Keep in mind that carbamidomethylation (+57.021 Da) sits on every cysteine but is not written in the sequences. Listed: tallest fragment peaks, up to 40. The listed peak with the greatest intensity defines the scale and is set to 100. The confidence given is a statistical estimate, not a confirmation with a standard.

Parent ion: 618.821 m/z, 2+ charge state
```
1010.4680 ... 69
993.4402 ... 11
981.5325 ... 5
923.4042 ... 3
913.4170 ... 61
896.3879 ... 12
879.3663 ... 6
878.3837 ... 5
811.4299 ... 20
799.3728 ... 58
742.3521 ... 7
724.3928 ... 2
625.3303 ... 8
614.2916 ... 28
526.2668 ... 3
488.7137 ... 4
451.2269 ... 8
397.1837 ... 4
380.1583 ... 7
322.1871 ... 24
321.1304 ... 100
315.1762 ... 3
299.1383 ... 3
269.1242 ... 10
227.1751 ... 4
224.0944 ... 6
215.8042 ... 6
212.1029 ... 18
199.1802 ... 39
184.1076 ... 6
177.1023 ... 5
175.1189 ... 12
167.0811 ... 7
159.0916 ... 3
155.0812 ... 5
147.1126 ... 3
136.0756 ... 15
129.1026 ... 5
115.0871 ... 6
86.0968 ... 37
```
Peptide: LIPNGQYEFR
How sure: high, 99%
Molecular formula: C57H85N15O16
Monoisotopic mass: 1235.6299 Da
Share of listed intensity explained: 66%
Backbone bonds with an ion: 8 of 9
From protein: Titin (Ttn, A2ASS6)
Residues: 17352-17361
Species: Mus musculus
Observed mass: 1235.627 Da
Fragment ions: y1 = 175.1189, y2 = 322.1871, y3 = 451.2269, y4 = 614.2916, y5 = 742.3521, y6 = 799.3728, y7 = 913.4170, y8 = 1010.4680, b2 = 227.1751, y7-NH3 = 896.3879, y8-NH3 = 993.4402, a2 = 199.1802, internal PN-CO = 184.1076, internal PN = 212.1029, internal PNG = 269.1242, internal PNGQ = 397.1837, immonium L/I = 86.0968, immonium Y = 136.0756

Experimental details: The sample was sourced from Mus musculus. Sample conditions: strain: C57BL/6; material: knee joint cartilage; health: osteoarthritis (anterior cruciate ligament transection). The digesting enzyme was trypsin. Recorded on Q Exactive HF.